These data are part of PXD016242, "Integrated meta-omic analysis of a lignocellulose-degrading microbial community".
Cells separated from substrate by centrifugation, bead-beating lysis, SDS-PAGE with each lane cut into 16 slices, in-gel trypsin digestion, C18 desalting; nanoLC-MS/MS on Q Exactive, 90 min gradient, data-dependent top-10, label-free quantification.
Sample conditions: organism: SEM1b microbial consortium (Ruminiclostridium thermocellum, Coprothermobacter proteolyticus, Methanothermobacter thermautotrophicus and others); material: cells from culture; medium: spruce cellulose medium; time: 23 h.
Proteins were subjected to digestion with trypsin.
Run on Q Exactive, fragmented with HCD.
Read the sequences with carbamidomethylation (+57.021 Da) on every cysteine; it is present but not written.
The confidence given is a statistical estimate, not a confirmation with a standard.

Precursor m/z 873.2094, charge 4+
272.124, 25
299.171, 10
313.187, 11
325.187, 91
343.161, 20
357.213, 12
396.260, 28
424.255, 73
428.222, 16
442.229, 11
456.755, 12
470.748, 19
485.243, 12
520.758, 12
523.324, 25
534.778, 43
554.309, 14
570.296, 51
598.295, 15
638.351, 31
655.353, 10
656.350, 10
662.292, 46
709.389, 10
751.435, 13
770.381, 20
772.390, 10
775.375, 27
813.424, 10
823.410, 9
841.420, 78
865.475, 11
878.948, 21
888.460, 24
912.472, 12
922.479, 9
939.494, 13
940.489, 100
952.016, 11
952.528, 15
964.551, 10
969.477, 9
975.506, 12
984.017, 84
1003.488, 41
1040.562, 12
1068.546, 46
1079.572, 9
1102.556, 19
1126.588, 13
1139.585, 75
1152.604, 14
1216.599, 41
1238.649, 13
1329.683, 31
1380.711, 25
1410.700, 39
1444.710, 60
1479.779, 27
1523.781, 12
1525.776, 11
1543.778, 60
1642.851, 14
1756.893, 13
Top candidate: GVIFHTDAVQAVGN(deam)IPINVVDLNVDLLSM(ox)SGHK
P(correct): 0.98
Formula: C154H249N41O49S | Share of listed intensity explained: 90% | Bond coverage: 22 of 32 | Protein: Cysteine desulfurase IscS (iscS, A3DDC6) | Protein positions: 173-205 | Taxon: Acetivibrio thermocellus
Peak annotations: 428.222 y4 | 662.292 y6 | 775.375 y7 | 888.460 y8 | 1003.488 y9 | 1102.556 y10 | 1216.599 y11 | 1329.683 y12 | 1444.710 y13 | 1543.778 y14 | 772.390 y14(2+) | 1642.851 y15 | 1756.893 y16 | 878.948 y16(2+) | 984.017 y18(2+) | 656.350 y18(3+) | 1040.562 y19(2+) | 1126.588 y21(2+) | 554.309 b5 | 655.353 b6 | 770.381 b7 | 841.420 b8 | 940.489 b9 | 470.748 b9(2+) | 1068.546 b10 | 534.778 b10(2+) | 1139.585 b11 | 570.296 b11(2+) | 1238.649 b12 | 1410.700 b14 | 1523.781 b15 | 598.295 y6-64 | 939.494 y9-64 | 1152.604 y11-64 | 1380.711 y13-64 | 1479.779 y14-64 | 1525.776 y14-18 | 952.016 y18-64(2+) | 975.506 y18-17(2+) | 823.410 b8-18 | 922.479 b9-18 | 813.424 a8 | 272.124 internal-VGN(deam) | 299.171 internal-AVQ | 313.187 internal-NVV | 325.187 internal-PIN | 343.161 internal-DLN | 424.255 internal-PINV | 442.229 internal-VDLN | 523.324 internal-PINVV | 638.351 internal-PINVVD